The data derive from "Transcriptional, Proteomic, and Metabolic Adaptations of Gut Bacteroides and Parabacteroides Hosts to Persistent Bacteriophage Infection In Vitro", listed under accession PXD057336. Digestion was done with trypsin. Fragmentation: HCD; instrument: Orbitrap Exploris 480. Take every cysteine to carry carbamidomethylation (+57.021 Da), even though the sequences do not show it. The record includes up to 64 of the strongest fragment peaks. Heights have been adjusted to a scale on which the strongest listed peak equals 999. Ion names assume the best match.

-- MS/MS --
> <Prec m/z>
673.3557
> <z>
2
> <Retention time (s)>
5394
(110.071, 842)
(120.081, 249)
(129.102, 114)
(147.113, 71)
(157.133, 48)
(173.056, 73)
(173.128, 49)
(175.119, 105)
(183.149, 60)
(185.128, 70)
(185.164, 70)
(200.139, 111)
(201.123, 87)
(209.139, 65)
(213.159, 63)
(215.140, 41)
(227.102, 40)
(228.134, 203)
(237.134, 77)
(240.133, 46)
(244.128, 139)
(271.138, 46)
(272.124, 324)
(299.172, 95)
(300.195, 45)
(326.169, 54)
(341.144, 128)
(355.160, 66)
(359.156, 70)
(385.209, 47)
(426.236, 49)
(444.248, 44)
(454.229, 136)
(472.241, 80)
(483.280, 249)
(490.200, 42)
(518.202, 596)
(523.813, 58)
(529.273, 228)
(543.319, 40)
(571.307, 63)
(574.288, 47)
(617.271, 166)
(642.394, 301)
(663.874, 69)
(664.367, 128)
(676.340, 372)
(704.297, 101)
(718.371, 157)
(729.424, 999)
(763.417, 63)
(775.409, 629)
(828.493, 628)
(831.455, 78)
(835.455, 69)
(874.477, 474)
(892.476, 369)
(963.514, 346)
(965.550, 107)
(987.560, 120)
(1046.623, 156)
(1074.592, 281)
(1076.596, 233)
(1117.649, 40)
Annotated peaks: 175.119 is y1 +R; 529.273 is y5; 676.340 is y6 +F; 775.409 is y7 +V; 874.477 is y8 +V; 987.560 is y9 +L; 1074.592 is y10 +S; 173.056 is b2 +DG; 272.124 is b3 +V; 359.156 is b4 +S; 472.241 is b5 +L; 571.307 is b6 +V; 341.144 is b4-H2O; 454.229 is b5-H2O; 244.128 is a3; 444.248 is a5; 355.160 is int(PEGA); 120.081 is immonium F
Suggested sequence: DGVSLVVFPEGAR
Assignment confidence: strong, 90%
Next best: n/a
Chemical formula: C60H96N16O19
Monoisotopic mass: 1344.7038 Da
Error: -5.1 ppm
Bond coverage: 8 of 12
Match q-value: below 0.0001
Measured neutral mass: 1344.697 Da